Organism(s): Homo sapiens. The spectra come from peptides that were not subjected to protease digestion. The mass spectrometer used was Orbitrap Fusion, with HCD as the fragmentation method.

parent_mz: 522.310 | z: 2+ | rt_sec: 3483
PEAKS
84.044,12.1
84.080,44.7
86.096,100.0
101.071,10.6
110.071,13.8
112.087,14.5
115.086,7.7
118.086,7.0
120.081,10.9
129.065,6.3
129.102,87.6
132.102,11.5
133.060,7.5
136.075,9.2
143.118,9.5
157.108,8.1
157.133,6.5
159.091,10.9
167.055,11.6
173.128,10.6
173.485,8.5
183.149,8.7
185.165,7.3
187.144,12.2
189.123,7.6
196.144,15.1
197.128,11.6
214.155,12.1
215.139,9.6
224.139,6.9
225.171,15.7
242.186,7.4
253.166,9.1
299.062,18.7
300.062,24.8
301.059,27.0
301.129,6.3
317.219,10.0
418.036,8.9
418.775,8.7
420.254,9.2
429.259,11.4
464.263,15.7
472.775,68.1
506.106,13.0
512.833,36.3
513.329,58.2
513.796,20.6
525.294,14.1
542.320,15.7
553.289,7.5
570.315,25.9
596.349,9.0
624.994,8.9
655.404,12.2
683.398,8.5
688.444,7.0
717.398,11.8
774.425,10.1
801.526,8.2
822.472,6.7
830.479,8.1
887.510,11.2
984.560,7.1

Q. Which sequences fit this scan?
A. RLGGWIRSV (prob. 99%)

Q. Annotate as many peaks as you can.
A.
y1+: 118.086
y6+: 717.398
y7+: 774.425
y8+: 887.510
b5+: 570.315
b6+: 683.398
b7++: 420.254
b2-NH3+: 253.166
b5-NH3+: 553.289
b7-NH3+: 822.472
a5+: 542.320
a6+: 655.404
p-NH3++: 513.796
internal GGW: 301.129
immonium L/I: 86.096
immonium R-NH3: 112.087
immonium W: 159.091

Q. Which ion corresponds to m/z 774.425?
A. m/z 774.425 is identified as y7+, representing the last 7 residues (GGWIRSV), charge 1+.

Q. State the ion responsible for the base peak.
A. The identity of the m/z 86.096 peak is immonium L/I: the immonium ion of leucine or isoleucine.

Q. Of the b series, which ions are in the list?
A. b5, b6 and b7.